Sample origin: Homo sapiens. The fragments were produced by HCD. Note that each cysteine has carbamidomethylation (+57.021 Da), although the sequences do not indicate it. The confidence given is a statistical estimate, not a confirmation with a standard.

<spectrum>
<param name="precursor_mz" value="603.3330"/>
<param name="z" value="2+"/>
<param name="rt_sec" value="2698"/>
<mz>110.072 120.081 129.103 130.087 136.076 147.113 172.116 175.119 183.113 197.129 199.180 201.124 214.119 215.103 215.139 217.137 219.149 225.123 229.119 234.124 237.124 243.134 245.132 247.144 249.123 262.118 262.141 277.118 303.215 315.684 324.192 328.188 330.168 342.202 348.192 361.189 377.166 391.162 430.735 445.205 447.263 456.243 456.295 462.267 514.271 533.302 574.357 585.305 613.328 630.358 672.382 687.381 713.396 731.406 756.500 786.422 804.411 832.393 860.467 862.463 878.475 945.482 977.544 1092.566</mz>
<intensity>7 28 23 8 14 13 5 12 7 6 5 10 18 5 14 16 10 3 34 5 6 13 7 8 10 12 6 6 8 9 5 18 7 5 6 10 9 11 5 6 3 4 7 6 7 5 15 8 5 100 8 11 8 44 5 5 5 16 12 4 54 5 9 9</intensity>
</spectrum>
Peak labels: 120.08: imm. F, 175.12: y1, 201.12: a2, 215.10: int DV, 219.15: int VF-CO, 229.12: b2, 247.14: int VF, 249.12: int FT, 315.68: y6(2+), 328.19: b3, 348.19: int VFT, 430.74: y8-H2O(2+), 456.24: int PASSL, 462.27: y4, 533.30: y5, 613.33: y6-NH3, 630.36: y6, 713.40: y7-H2O, 731.41: y7, 860.47: y8-H2O, 878.48: y8, 977.54: y9, 1092.57: y10
Assignment: LDVFTPASSLR [99%]
Theoretical neutral mass: 1204.6452 Da; Precursor error: +5.2 ppm; Explained intensity: 54%; Protein match: Mitogen-activated protein kinase 13 (MAPK13, O15264); Protein positions: 88-98; Protein's organism: Homo sapiens; Observed mass: 1204.651 Da